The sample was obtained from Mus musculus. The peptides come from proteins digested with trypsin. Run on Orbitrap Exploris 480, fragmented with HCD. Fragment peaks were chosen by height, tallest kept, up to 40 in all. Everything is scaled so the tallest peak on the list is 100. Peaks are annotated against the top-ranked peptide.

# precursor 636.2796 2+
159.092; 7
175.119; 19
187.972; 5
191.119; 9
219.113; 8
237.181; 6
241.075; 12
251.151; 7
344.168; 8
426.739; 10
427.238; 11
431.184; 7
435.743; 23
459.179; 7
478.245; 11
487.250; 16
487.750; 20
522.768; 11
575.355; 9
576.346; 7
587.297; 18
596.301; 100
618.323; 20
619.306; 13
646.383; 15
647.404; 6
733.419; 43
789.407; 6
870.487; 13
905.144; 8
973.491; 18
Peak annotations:
ion	m/z
y1 +R	175.119
y4 +EWP	587.297
b4	459.179
Imm-W	159.092
Interpretation: AEEEEPEWPR
How sure: probable
Theoretical neutral mass: 1270.5466 Da | Protein match: Rab effector MyRIP (Myrip, Q8K3I4)